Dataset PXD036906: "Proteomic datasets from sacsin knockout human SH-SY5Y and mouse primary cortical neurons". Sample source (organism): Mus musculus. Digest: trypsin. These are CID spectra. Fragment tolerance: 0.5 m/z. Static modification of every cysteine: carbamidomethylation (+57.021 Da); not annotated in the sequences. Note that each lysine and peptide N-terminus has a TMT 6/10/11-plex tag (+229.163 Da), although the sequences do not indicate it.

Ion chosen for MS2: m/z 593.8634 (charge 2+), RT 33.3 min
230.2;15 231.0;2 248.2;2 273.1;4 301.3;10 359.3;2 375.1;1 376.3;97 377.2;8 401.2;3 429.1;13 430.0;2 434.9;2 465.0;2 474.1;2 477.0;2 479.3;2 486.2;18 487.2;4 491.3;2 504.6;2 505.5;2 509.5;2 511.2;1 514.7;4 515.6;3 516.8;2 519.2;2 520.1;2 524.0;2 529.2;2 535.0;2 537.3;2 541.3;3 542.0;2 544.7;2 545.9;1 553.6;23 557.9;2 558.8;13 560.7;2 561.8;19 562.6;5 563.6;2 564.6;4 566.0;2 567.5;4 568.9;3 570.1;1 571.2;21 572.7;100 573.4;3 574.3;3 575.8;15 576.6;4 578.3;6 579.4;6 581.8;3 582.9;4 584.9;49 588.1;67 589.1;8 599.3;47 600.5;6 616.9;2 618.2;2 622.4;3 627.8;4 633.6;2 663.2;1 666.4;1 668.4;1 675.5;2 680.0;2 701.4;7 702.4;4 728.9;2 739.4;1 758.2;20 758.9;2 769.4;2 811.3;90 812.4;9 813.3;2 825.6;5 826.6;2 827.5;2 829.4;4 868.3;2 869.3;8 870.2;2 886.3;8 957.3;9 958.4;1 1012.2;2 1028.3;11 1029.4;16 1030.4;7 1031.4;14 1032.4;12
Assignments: [(273.1, "a1+"), (301.3, "b1+"), (376.3, "y1+"), (377.2, "y1+ isotope"), (401.2, "a2+"), (429.1, "b2+"), (430.0, "b2+ isotope"), (474.1, "y2-NH3+"), (486.2, "b3+"), (487.2, "b3+ isotope"), (571.2, "y3-NH3+ or a4+"), (584.9, "parent-H2O++"), (588.1, "y3+"), (589.1, "y3+ isotope"), (599.3, "b4+"), (600.5, "b4+ isotope"), (701.4, "y4+"), (758.2, "y5+"), (811.3, "b6+"), (812.4, "b6+ isotope"), (869.3, "y6-NH3+"), (870.2, "y6-NH3+ isotope"), (886.3, "y6+")]
Best hit: AQGLPDK
Confidence: confident
Modifications: only the fixed ones; Theoretical neutral mass: 1185.7123 Da; Mass error: -0.1 ppm; Explained intensity: 55%; Cleavages seen: 5 of 6; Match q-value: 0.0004; Protein: Synaptotagmin-16 (Syt16, Q7TN83); Protein positions: 368-374; Organism: Mus musculus; Observed mass: 1185.712 Da; Stretches of unproven order: P5-D6